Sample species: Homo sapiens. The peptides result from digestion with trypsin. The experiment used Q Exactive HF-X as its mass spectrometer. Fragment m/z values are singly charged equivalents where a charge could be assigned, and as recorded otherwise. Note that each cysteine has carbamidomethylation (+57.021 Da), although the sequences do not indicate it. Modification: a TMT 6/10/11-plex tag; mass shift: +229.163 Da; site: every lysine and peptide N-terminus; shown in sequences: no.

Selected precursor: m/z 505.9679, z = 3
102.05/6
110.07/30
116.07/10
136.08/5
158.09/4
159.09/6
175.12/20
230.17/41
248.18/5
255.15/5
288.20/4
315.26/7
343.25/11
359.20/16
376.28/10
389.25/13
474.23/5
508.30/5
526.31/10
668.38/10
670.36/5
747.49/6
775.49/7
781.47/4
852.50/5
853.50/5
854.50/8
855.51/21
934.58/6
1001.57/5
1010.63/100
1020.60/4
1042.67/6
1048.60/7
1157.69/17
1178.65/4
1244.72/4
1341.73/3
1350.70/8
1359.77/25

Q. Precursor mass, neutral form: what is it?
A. 1514.882 Da, the result of (m/z minus 1.00728) times 3.

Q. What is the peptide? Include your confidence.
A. INLKDDSPR
Match probability: 99%

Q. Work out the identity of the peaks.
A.
y1-NH3	158.09
y1	175.12
whole tag	230.17
y2-NH3	255.15
a1	315.26
b1	343.25
y3	359.20
y4	474.23
b5	1042.67
b6	1157.69
b7	1244.72

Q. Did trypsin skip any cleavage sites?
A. The count is 1, after K4.